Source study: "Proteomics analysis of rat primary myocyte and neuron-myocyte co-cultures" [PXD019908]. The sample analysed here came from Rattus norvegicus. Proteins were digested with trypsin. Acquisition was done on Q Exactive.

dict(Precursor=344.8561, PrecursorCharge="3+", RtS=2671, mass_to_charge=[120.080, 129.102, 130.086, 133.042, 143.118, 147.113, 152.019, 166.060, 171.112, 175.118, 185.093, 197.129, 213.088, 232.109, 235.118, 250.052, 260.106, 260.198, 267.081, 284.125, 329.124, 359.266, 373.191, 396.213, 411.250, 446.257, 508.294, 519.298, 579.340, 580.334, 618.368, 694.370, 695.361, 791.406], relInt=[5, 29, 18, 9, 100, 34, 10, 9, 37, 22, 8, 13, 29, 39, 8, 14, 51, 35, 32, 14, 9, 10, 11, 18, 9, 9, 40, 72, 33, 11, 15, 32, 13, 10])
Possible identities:
- LGAPDAPHVR (prob. 99%)
Modifications: none
Molecular formula: C45H73N15O13
Precursor mass error: -4.6 ppm
Intensity explained: 39%
Bonds covered: 7 of 9
Organism: Rattus norvegicus
Residues the ladder does not order: L1-G2, H8-V9
Annotated peaks: 143.12: a(2)+, 508.29: y(4)+, 171.11: b(2)+, 579.34: y(5)+, 694.37: y(6)+, 175.12: y(1)+, 396.21: y(7)++, 284.13: internal APD, 791.41: y(7)+, 411.25: y(3)+